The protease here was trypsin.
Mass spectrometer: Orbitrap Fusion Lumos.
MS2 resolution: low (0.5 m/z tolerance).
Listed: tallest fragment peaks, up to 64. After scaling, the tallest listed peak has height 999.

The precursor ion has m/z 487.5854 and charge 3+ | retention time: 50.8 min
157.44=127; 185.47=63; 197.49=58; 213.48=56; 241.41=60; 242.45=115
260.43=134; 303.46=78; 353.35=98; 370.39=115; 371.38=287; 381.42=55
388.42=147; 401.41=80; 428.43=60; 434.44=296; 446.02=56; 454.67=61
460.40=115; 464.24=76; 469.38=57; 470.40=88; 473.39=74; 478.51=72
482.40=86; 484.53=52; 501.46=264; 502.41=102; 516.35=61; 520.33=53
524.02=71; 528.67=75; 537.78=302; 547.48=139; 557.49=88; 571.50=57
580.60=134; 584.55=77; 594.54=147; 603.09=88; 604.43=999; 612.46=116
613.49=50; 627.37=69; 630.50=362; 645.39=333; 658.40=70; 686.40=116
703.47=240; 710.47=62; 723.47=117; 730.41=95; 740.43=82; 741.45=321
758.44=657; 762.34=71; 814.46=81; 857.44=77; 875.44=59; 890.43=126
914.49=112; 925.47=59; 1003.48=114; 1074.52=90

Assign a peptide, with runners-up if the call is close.
KEEEELVGLMQR
Est. probability: 0.99
Lower-ranked matches: nothing close

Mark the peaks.
y3 at 434.44, y8^2 at 473.39, b4 at 516.35, y9^2 at 537.78, y4 at 547.48, y5 at 604.43, b5-H2O at 627.37, b5 at 645.39, y6 at 703.47, b6-H2O at 740.43, b6 at 758.44, b7 at 857.44, b8 at 914.49, y9 at 1074.52

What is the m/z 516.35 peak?
m/z 516.35 corresponds to b4, i.e. the first 4 residues (KEEE), charge 1+.